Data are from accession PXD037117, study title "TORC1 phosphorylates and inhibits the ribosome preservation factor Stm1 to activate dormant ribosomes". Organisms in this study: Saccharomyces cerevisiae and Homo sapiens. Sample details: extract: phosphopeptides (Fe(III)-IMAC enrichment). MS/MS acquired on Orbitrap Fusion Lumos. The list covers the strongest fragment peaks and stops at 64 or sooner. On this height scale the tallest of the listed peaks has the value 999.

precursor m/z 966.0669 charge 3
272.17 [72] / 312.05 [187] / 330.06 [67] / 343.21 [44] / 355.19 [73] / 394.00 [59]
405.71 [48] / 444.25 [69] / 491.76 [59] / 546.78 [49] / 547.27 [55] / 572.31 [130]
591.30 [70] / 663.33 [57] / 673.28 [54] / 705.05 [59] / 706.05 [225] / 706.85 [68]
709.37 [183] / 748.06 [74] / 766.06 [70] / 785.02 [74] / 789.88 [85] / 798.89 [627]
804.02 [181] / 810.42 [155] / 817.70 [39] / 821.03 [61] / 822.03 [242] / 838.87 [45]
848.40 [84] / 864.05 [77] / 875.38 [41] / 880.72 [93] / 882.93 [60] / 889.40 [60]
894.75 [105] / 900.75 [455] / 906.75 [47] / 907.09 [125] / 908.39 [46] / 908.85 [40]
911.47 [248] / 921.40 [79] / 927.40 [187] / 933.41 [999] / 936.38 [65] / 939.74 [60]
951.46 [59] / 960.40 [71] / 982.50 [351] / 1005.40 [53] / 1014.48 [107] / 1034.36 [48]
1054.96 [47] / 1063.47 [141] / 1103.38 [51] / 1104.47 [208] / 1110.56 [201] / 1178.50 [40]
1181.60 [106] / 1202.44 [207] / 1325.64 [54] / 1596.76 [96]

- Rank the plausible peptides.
  SAGDDNLS[+79.9663]GHS[+79.9663]VPSSGSAQATTHQTAPR
Chance of being right: 95%

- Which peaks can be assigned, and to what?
    272.17 y2
  343.21 y3
  355.19 y6^2+
  405.71 y7^2+
  444.25 y4
  491.76 y9^2+
  546.78 y10-H2O^2+
  547.27 y10-NH3^2+
  572.31 y5
  591.30 y11^2+
  663.33 y13^2+
  673.28 b7
  706.85 y14^2+
  709.37 y6
  789.88 y16-H2O^2+
  798.89 y16^2+
  810.42 y7
  882.93 y18-H3PO4^2+
  908.85 b19-H3PO4^2+
  911.47 y8
  933.41 p-H3PO4^3+
  936.38 b10-H3PO4
  951.46 y19-H3PO4^2+
  982.50 y9
  1034.36 b10
  1063.47 y21-H3PO4^2+
  1103.38 b11-H3PO4
  1110.56 y10
  1181.60 y11
  1202.44 b12-H3PO4
  1596.76 y16

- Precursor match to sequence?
  The calculated value is m/z 966.0680, and the resulting error is -1.1 ppm.

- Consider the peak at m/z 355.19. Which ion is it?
  The ion y6^2+ accounts for m/z 355.19: the last 6 residues (HQTAPR), charge 2+.

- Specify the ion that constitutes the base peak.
  What appears at m/z 933.41 is p-H3PO4^3+, namely the whole peptide after loss of phosphoric acid.

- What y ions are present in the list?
  y2, y3, y4, y5, y6, y7, y8, y9, y10, y11, y13, y14 and y16.